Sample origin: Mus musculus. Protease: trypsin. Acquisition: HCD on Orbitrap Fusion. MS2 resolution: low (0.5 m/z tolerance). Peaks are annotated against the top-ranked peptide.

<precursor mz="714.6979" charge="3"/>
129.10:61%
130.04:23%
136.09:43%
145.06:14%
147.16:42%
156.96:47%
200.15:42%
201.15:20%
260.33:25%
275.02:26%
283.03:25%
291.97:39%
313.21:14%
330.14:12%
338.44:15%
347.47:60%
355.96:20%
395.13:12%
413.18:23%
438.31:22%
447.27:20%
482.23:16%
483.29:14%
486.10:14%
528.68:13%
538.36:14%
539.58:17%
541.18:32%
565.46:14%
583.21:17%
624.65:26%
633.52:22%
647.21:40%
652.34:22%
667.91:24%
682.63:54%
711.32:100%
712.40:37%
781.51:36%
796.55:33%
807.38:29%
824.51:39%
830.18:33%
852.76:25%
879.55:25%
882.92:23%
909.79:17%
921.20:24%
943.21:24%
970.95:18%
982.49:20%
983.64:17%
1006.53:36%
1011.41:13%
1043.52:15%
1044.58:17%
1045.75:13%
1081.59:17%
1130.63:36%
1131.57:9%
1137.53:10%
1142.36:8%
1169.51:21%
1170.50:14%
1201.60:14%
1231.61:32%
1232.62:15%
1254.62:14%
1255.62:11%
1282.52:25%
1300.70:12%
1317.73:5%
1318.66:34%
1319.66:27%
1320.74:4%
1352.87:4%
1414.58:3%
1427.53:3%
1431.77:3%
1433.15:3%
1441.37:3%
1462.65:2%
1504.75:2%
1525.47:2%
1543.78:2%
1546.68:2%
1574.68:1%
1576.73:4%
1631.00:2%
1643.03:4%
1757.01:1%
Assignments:
147.16: y1 +K
652.34: y5
781.51: y6 +E
1043.52: y8 +FD
1130.63: y9 +S
1231.61: y10 +T
1318.66: y11 +S
1431.77: y12 +L
624.65: y16^3
482.23: b4
583.21: b5 +T
711.32: b6 +Q
824.51: b7 +L
796.55: b14^2
1300.70: y11-H2O
807.38: b7-NH3
1081.59: b10-H2O
129.10: a1 or y1-H2O
136.09: Imm-Y
712.40: b6 13C
1131.57: y9 13C
1232.62: y10 13C
1319.66: y11 13C
Candidate: RNPNTQLSTSFDETYIKK
Estimated probability: 99%
Monoisotopic mass: 2141.0753 Da
Protein match: Neuronal tyrosine-phosphorylated phosphoinositide-3-kinase adapter 2 (Nyap2, Q8BM65)
Protein positions: 229-246
Residues the ladder does not order: R1-N2, P3-N4, F11-D12, Y15-K17